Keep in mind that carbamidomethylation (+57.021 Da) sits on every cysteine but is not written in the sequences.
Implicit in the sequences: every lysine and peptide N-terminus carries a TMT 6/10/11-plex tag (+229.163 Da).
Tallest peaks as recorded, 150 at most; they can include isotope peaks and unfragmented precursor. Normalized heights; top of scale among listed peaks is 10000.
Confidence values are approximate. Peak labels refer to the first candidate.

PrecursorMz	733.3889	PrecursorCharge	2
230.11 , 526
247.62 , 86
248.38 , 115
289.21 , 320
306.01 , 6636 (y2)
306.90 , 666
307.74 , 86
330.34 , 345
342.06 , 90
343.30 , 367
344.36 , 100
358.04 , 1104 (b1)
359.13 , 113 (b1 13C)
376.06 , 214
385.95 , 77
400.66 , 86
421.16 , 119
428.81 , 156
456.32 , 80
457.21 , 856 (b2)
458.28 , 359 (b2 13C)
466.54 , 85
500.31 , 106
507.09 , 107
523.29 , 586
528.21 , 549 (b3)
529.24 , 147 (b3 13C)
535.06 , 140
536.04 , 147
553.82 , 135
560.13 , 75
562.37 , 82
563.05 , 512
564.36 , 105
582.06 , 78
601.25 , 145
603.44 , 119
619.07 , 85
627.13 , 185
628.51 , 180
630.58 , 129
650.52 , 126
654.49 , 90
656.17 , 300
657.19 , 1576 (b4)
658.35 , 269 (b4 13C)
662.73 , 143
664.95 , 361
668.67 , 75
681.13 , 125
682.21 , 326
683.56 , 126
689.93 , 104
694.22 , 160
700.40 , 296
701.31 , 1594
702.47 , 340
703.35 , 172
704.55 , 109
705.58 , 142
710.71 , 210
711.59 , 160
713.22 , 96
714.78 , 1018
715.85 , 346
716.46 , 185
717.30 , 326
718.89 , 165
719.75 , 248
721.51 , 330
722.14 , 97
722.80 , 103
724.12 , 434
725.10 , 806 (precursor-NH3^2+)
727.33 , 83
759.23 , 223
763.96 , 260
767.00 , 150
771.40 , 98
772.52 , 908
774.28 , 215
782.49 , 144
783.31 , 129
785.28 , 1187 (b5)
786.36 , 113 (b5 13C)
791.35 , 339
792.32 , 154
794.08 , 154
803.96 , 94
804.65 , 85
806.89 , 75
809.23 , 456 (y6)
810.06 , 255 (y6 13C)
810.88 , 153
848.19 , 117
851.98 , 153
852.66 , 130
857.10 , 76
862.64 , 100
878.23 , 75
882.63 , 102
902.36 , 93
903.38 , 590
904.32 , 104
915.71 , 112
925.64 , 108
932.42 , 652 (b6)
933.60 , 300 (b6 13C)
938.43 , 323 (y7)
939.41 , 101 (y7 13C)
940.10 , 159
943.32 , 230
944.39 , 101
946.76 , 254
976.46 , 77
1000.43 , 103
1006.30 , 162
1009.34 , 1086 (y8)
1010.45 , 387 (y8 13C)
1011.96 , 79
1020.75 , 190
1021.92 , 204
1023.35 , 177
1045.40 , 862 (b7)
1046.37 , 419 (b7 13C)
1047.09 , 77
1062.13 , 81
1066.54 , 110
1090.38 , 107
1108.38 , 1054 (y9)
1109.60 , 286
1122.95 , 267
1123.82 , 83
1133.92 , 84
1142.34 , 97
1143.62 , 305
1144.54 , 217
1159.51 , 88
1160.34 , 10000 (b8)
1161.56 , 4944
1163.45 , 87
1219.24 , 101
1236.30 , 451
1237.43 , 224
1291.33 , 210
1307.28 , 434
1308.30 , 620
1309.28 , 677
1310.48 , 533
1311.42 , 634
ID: QVAEQFLN[Deamidated]MR
Match probability: 99%
Other possibilities: none
PTMs: deamidation on N8; Formula: C61[13C]4H105N16[15N]O19S; Monoisotopic mass: 1464.7598 Da; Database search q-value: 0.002; Stretches of unproven order: M9-R10

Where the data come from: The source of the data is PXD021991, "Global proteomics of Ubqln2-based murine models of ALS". The study covers Homo sapiens and Mus musculus. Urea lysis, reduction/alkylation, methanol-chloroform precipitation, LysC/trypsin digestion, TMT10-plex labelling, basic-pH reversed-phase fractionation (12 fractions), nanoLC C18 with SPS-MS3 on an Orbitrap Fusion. Recorded for this sample: material: hippocampus; tmt channels: Ubqln2 knockout and wild type littermates mixed; method: TMT10-plex SPS-MS3, Orbitrap Fusion; fraction: 6. Digestion enzyme: trypsin. The method of fragmentation was CID. Fragments were measured at unit resolution, so match them within 0.5 m/z.